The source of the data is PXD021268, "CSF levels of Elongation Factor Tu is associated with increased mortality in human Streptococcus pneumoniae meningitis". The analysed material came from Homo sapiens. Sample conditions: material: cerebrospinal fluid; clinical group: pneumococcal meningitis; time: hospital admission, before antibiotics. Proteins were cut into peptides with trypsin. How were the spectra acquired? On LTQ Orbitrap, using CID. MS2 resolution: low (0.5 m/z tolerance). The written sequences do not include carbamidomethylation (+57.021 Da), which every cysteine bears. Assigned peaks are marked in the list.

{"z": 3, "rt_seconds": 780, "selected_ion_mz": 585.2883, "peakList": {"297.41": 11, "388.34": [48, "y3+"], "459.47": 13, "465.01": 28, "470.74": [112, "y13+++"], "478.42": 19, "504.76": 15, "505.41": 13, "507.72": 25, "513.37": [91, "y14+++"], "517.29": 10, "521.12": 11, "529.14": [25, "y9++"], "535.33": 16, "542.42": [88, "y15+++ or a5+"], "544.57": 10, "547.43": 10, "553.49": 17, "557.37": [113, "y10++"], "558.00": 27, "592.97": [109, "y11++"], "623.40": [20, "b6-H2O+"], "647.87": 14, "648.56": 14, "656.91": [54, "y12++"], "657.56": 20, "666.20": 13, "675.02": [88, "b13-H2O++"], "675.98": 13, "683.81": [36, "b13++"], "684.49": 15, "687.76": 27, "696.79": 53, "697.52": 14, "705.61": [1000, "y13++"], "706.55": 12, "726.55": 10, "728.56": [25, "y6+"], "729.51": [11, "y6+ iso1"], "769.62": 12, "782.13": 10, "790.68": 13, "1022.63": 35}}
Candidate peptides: {"ESKPQAGTARPQDVNR": "99%"}
Mods: none
Elemental formula: C71H120N26O26
Monoisotopic mass: 1752.8867 Da
Share of listed intensity explained: 78%
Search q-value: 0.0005
Protein match: Insulin-like growth factor-binding protein 6 (IGFBP6, P24592)
Protein positions: 119-134
Taxon: Homo sapiens
Observed mass: 1752.843 Da